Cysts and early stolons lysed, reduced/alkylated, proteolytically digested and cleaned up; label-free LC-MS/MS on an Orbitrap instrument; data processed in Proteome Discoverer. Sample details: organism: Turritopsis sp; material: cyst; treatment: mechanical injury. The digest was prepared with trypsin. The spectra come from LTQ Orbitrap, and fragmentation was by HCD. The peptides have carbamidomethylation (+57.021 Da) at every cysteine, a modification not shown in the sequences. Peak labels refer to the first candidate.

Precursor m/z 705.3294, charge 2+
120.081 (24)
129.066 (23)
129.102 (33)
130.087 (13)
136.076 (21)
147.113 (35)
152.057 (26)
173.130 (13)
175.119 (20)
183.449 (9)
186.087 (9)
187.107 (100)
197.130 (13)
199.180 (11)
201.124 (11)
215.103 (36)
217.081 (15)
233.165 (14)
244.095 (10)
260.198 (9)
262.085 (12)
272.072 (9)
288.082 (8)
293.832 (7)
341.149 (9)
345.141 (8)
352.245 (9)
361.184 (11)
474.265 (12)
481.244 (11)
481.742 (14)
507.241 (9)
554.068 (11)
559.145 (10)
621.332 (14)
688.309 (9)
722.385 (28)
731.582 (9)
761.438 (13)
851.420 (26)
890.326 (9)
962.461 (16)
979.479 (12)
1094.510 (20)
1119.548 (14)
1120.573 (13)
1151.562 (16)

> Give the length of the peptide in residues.
Length: 12 residues.

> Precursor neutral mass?
That works out to 1408.644 Da: (m/z − 1.00728) × 2.

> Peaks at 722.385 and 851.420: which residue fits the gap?
A gap of 129.035 fits glutamate (E), residue mass 129.043.

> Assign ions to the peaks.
{"y1 +K": 147.11, "y4 +NNV": 474.27, "y5 +F": 621.33, "y6 +T": 722.39, "y7 +E": 851.42, "y8 +Q": 979.48, "y9 +D": 1094.51, "b2 +DV": 215.10, "y1-18": 129.10, "y1-17": 130.09, "y8-17": 962.46, "y8-18^2+": 481.24, "a2": 187.11, "int VT-28": 173.13, "int VT": 201.12, "int TD": 217.08, "int TDQ": 345.14, "F immonium": 120.08}

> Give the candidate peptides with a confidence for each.
DVTDQETFNNVK, 99%

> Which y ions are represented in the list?
y1, y4, y5, y6, y7, y8 and y9.

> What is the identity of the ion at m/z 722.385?
m/z 722.385 = y6; the last 6 residues (TFNNVK), charge 1+.

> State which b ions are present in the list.
b2.

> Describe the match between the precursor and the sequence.
Against the calculated m/z of 705.3308, the error is -2.0 ppm.